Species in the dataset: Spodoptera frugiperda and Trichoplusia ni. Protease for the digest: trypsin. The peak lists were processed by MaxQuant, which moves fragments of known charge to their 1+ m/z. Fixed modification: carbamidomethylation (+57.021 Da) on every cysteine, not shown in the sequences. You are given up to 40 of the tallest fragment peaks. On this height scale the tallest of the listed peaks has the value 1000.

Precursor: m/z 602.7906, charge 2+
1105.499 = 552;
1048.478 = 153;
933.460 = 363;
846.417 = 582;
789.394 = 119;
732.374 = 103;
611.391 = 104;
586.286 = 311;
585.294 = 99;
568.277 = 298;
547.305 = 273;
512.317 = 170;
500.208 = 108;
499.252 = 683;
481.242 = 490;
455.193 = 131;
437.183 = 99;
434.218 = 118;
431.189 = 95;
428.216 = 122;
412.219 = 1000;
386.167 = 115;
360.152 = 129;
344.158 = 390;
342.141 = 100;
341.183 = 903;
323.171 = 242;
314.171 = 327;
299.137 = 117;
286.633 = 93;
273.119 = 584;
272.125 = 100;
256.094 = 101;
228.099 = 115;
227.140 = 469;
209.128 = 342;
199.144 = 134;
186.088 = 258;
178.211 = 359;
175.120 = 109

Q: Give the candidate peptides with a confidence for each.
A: VGDSGGGQLCVR [0.99]

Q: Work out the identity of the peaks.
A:
175.120	y1
272.125	b3
434.218	y3
455.193	b6-H2O
547.305	y4
732.374	y6
789.394	y7
846.417	y8
933.460	y9
1048.478	y10
1105.499	y11

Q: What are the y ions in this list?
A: y1, y3, y4, y6, y7, y8, y9, y10 and y11.